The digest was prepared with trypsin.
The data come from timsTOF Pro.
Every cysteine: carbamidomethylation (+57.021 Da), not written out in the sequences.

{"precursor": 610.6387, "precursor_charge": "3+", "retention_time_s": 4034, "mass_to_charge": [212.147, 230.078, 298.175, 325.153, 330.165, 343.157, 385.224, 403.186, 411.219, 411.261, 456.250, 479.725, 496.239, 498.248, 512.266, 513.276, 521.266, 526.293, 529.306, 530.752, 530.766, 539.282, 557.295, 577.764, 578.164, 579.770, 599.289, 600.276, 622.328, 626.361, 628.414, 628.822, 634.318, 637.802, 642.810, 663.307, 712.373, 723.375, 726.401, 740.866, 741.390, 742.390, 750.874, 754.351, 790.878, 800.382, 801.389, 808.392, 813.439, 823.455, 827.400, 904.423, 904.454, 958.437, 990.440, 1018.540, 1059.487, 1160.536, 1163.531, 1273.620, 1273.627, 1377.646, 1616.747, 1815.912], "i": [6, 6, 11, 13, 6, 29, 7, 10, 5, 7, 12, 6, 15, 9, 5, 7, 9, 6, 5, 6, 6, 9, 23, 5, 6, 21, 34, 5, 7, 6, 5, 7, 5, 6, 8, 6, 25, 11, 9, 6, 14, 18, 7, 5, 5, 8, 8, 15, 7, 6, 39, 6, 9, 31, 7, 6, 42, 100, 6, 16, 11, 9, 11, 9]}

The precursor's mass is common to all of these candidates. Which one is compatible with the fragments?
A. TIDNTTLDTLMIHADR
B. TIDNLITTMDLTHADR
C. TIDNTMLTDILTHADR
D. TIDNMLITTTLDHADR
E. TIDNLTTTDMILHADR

B. Series b and y, matched ions: 4 for A, 13 for B, 7 for C, 5 for D and 6 for E.

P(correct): 99%
Fragment assignments:
230.078	int. DN
330.165	b3
479.725	y8²⁺
498.248	y4
539.282	b5-H2O
557.295	b5
599.289	y5
712.373	y6
750.874	y13²⁺
808.392	y14²⁺
827.400	y7
958.437	y8
1059.487	y9
1160.536	y10
1273.620	y11